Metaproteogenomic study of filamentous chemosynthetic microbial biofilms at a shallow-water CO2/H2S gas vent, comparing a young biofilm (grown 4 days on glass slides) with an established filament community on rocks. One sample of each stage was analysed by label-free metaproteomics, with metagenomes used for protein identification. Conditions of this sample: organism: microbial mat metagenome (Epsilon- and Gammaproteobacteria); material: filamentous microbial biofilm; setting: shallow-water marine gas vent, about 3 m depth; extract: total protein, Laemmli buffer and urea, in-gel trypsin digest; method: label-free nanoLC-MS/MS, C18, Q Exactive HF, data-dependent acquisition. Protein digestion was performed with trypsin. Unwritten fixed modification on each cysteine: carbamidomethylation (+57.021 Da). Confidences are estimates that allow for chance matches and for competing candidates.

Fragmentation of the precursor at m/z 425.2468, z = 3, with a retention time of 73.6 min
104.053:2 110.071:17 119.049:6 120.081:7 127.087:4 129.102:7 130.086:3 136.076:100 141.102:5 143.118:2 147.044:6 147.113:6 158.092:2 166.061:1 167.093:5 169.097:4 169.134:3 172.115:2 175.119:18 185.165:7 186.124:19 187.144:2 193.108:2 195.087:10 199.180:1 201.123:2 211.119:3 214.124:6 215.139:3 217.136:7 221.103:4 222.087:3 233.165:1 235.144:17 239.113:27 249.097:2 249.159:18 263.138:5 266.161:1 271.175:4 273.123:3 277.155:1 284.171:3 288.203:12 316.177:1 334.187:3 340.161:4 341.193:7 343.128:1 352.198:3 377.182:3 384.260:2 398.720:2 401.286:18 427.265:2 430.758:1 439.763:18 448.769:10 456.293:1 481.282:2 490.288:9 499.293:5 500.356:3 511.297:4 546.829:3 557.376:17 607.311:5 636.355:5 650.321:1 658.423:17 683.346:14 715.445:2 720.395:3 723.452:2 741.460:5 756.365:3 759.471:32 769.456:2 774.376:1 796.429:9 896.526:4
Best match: YITHTTGVILR - 0.50; YLTHTTGVILR - 0.50
Mass alone cannot separate the I and L versions.
Measured neutral mass: 1272.719 Da
Peak labels for the leading candidate:
- immonium H, 110.071
- immonium Y, 136.076
- y_1-NH3, 158.092
- y_1, 175.119
- internal-IT-CO, 187.144
- internal-TH-CO, 211.119
- internal-IT, 215.139
- internal-TH-H2O, 221.103
- internal-TH, 239.113
- a_2, 249.159
- y_2-NH3, 271.175
- b_2, 277.155
- y_2, 288.203
- internal-ITH-H2O, 334.187
- internal-THT, 340.161
- internal-ITH, 352.198
- y_3-NH3, 384.260
- y_3, 401.286
- y_8-H2O++, 439.763
- y_8++, 448.769
- y_9-H2O++, 490.288
- y_9++, 499.293
- y_4, 500.356
- y_10-H2O++, 546.829
- y_5, 557.376
- y_6, 658.423
- y_7-H2O, 741.460
- b_7-H2O, 756.365
- y_7, 759.471
- b_7, 774.376
- y_8, 896.526
Likely co-fragmented peptide: NVYVIGDAVGHK, 3+, precursor 424.56. Ions: y_1 147.113, y_2 284.171, y_3 341.193, b_3 377.182, y_5 511.297, y_7 683.346, y_8 796.429